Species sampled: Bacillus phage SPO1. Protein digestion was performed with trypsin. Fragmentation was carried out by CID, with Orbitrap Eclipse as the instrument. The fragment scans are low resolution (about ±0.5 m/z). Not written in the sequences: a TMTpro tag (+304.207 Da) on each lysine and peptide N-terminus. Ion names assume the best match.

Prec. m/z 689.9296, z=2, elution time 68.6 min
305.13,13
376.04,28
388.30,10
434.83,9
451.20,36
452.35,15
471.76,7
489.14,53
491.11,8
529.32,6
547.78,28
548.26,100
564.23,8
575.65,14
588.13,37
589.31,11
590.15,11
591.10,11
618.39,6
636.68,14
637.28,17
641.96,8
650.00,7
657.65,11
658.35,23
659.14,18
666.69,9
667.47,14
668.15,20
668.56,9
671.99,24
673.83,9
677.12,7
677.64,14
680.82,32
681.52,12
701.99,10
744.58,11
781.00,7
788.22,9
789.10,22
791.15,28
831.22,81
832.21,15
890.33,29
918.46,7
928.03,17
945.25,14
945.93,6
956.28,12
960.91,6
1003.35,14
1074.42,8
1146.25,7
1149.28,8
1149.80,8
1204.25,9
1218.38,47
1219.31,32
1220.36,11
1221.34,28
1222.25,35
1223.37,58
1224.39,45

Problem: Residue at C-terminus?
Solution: K, lysine.

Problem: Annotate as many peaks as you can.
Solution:
- 451.20: y1
- 548.26: y2
- 677.12: y3
- 791.15: y4
- 890.33: y5
- 1003.35: y6
- 376.04: b1
- 489.14: b2
- 588.13: b3
- 831.22: b5
- 680.82: precursor-H2O 2+
- 452.35: y1 13C
- 589.31: b3 13C
- 832.21: b5 13C

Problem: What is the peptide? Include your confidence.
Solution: {"AIVNEPK": "99%"}